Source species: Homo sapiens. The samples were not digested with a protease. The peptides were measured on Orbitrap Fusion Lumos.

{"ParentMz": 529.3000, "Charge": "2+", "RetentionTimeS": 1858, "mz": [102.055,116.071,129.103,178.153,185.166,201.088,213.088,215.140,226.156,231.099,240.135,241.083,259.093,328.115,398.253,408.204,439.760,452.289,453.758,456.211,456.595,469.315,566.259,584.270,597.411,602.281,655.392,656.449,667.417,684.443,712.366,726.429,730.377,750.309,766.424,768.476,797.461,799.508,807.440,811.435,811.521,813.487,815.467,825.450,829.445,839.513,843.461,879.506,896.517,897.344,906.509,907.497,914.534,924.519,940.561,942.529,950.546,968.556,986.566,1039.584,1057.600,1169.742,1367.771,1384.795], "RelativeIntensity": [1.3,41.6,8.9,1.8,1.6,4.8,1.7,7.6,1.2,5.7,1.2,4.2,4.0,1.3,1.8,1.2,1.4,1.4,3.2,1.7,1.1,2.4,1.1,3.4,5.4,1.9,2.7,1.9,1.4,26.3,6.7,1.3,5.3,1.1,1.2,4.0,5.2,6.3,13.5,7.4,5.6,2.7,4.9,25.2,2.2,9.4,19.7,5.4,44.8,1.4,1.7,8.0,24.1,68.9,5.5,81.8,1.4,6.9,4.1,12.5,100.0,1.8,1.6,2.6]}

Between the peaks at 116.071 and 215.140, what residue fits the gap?
Between the peaks lies a gap of 99.069, matching valine (V), for which the residue mass is 99.068.

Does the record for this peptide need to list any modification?
No, none to report.

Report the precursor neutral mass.
(m/z − 1.00728) × 2 = 1056.585 Da.

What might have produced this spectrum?
EESKQKLVP (99%)

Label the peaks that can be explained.
116.071 = y1, 215.140 = y2, 799.508 = y7, 259.093 = b2, 602.281 = b5, 730.377 = b6, 843.461 = b7, 942.529 = b8, 241.083 = b2-18, 328.115 = b3-18, 456.211 = b4-18, 584.270 = b5-18, 712.366 = b6-18, 825.450 = b7-18, 924.519 = b8-18, 102.055 = a1, 231.099 = a2, 815.467 = a7, 914.534 = a8, 1057.600 = precursor, 469.315 = int. QKLV

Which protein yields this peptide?
GATOR1 complex protein NPRL2 (NPRL2, Q8WTW4), residues 122 to 130.

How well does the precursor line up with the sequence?
Theoretical m/z 529.2980; mass error +3.7 ppm.

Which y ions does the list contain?
y1, y2 and y7.

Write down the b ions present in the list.
b2, b5, b6, b7 and b8.